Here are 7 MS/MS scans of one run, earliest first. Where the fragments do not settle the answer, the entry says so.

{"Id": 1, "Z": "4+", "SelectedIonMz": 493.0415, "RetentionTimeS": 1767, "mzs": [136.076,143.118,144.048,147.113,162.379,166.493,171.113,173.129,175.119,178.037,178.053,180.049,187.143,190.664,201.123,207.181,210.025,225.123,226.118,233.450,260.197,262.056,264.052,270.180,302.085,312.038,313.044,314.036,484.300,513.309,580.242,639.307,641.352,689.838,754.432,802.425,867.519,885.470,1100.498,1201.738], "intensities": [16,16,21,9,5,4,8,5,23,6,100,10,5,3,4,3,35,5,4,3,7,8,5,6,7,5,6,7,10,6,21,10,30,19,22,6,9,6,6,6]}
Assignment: VGLVAVDKGVYILNSKHR as its M+1 isotope (90%)
Modified residues: none
Theoretical neutral mass: 1967.1316 Da
Intensity explained: 22%
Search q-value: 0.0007
Measured neutral mass: 1968.137 Da (M+1 peak)
Assignments: immonium Y = 136.076, y1 = 175.119, b3 = 270.180, y5 = 641.352, y6 = 754.432, y7 = 867.519

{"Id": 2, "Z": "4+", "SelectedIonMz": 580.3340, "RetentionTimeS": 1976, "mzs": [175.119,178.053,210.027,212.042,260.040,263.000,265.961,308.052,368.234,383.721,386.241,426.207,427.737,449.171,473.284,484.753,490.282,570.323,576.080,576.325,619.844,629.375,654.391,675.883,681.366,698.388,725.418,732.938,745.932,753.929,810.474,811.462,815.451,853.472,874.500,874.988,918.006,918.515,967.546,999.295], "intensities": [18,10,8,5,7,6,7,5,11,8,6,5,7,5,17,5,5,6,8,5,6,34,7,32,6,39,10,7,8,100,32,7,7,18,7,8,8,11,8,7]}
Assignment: KGLSPSQIGVILRDSHGVAQVR as its M+1 isotope (99%)
Modified residues: none
Theoretical neutral mass: 2316.3026 Da
Intensity explained: 76%
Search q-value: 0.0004
Measured neutral mass: 2317.307 Da (M+1 peak)
Assignments: y1 = 175.119, b4-H2O = 368.234, y7++ = 383.721, b4 = 386.241, y4 = 473.284, y9++ = 484.753, b6 = 570.323, y6 = 629.375, y12++ = 675.883, b7-NH3 = 681.366, b7 = 698.388, y13++ = 725.418, b14++ = 732.938, y14++ = 753.929, y15++ = 810.474, b8 = 811.462, y8 = 853.472, y16++ = 874.500, y17++ = 918.006, y17++ isotope = 918.515, b10 = 967.546

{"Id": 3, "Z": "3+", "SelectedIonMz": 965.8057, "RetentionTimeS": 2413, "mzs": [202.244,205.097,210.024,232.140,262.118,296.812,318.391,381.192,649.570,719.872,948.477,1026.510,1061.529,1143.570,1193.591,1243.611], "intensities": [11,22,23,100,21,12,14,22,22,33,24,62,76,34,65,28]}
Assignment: GFGFVTYAGVNEVDAAMEARPHKVDGR as its M+2 isotope (60%); something unlisted (40%)
Measured neutral mass: 2894.395 Da (M+2 peak)
Assignments: b2 = 205.097, y2 = 232.140, b3 = 262.118, y20++ = 1061.529, y22++ = 1193.591

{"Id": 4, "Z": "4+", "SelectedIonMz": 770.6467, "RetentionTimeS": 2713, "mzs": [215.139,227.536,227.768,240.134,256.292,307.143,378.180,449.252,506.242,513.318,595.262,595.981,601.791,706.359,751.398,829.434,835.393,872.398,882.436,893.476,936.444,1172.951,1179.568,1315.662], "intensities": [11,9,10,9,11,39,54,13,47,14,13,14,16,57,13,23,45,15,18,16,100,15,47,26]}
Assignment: GVADKAC[+57.0215]NC[+57.0215]LLLKVNQIGSVTESLQAC[+57.0215]K as its M+3 isotope (80%); GVADKAC[+57.0215]NC[+57.0215]LLLKVN[+0.9840]QIGSVTESLQAC[+57.0215]K as its M+2 isotope (5%)
The 1 Da shift has two readings: isotope or deamidation.
Measured neutral mass: 3078.558 Da (M+3 peak)
Assignments (first sequence): y2 = 307.143, y3 = 378.180, y4 = 506.242, b11++ = 601.791, y6 = 706.359, y7 = 835.393, y8 = 936.444, y11 = 1179.568, b12 = 1315.662

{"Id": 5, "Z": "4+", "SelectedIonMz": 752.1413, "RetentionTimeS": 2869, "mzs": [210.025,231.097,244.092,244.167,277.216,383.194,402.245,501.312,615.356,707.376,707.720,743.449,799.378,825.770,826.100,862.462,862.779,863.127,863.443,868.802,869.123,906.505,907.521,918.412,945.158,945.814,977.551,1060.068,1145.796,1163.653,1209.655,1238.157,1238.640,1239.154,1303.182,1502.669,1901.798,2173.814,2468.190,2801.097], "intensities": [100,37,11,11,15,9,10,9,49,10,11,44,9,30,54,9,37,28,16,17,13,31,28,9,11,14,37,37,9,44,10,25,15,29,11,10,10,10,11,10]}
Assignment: AVTEQGGELSNEERNLLSVAYKNVVGAR as its M+2 isotope (75%); AVTEQ[+0.9840]GGELSNEERNLLSVAYKNVVGAR as its M+1 isotope (10%); something unlisted (15%)
The 1 Da shift has two readings: isotope or deamidation.
Measured neutral mass: 3004.536 Da (M+2 peak)
Assignments (first sequence): GGE internal = 244.092, a3 = 244.167, b4-H2O = 383.194, y4 = 402.245, y5 = 501.312, y6 = 615.356, y7 = 743.449, y23+++ = 825.770, y23+++ isotope = 826.100, y8 = 906.505, y26+++ = 945.158, y9 = 977.551, y19++ = 1060.068, y11 = 1163.653, y22++ = 1209.655, y23++ = 1238.157

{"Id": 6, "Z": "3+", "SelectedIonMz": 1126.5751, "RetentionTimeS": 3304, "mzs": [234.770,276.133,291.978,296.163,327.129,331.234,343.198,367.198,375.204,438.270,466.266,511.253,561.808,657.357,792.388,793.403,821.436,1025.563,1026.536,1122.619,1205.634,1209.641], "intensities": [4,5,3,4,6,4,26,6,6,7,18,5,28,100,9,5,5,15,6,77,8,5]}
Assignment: TIQFVDWC[+57.0215]PTGFKVGINYQPPTAVPGGDLAK as its M+1 isotope (60%); something unlisted (40%)
Measured neutral mass: 3376.703 Da (M+1 peak)
Assignments: QF internal = 276.133, PPT internal = 296.163, PGGD internal = 327.129, y3 = 331.234, b3 = 343.198, PPTA internal = 367.198, QFV internal = 375.204, PPTAV internal = 466.266, PGGDLA internal = 511.253, y12++ = 561.808, y7 = 657.357, y11 = 1025.563, y12 = 1122.619

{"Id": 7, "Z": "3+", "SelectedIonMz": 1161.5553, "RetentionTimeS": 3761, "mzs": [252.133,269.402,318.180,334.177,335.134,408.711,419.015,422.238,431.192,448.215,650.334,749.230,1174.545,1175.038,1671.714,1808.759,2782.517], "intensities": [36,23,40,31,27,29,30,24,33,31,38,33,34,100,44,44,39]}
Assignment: IGYNPATVAFVPISGWHGDN[+0.9840]MLEASANMGWFK as its M+1 isotope (30%); IGYNPATVAFVPISGWHGDNMLEASAN[+0.9840]MGWFK as its M+1 isotope (25%); something unlisted (45%)
Measured neutral mass: 3481.644 Da (M+1 peak)
Assignments (first sequence): VAF internal = 318.180, b3 = 334.177, GYN internal = 335.134, b4-NH3 = 431.192, b4 = 448.215, y21++ = 1175.038, y15 = 1671.714, y16 = 1808.759

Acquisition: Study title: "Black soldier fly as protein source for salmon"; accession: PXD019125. Sample species: Salmo salar. Experimental condition: material: skin mucus; time: 7 weeks of feeding. Digestion protease: trypsin. Spectra were recorded on Q Exactive using HCD fragmentation.